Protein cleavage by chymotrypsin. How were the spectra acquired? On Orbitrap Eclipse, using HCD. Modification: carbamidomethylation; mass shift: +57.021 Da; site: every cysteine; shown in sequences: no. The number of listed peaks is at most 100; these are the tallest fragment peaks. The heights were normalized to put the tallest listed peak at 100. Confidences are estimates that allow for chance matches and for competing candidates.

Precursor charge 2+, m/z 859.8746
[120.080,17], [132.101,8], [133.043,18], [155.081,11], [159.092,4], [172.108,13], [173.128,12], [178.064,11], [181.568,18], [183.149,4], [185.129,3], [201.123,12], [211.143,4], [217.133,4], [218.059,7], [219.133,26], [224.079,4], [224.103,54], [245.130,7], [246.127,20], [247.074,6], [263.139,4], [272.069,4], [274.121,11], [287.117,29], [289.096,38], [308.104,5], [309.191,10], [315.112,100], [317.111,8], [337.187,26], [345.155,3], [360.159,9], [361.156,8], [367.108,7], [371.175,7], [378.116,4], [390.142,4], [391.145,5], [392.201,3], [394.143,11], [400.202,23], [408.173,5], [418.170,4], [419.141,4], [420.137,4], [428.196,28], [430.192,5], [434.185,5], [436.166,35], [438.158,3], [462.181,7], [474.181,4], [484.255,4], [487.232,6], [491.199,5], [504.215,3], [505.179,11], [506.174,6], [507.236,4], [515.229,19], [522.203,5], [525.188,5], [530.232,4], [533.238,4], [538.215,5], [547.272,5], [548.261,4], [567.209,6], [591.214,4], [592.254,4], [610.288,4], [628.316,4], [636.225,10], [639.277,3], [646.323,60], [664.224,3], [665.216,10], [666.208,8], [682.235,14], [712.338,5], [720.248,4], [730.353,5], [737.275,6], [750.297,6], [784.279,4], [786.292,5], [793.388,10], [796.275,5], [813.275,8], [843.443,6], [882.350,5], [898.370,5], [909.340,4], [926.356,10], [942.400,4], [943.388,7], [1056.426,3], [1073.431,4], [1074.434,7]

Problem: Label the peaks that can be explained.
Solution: 132.101 [y1+], 219.133 [y2+], 646.323 [y6+], 793.388 [y7+], 289.096 [b2+], 436.166 [b3+], 567.209 [b4+], 682.235 [b5+], 813.275 [b6+], 926.356 [b7+], 1073.431 [b8+], 201.123 [y2-H2O+], 628.316 [y6-H2O+], 272.069 [b2-NH3+], 419.141 [b3-NH3+], 664.224 [b5-H2O+], 665.216 [b5-NH3+], 909.340 [b7-NH3+], 133.043 [a1+], 408.173 [a3+], 315.112 [int(PGC)], 360.159 [int(DML)], 361.156 [int(CIS)], 378.116 [int(MDM)], 392.201 [int(MLF)], 394.143 [int(FMD)], 428.196 [int(PGCI)], 462.181 [int(FPGC)], 491.199 [int(MDML)], 515.229 [int(PGCIS)], 522.203 [int(QFMD)], 120.080 [immonium F]

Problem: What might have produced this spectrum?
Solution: CQFMDMLFPGCISL (prob. 99%)

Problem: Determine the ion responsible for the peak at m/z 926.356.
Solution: m/z 926.356 is due to b7+, that is, the first 7 residues (CQFMDML), charge 1+.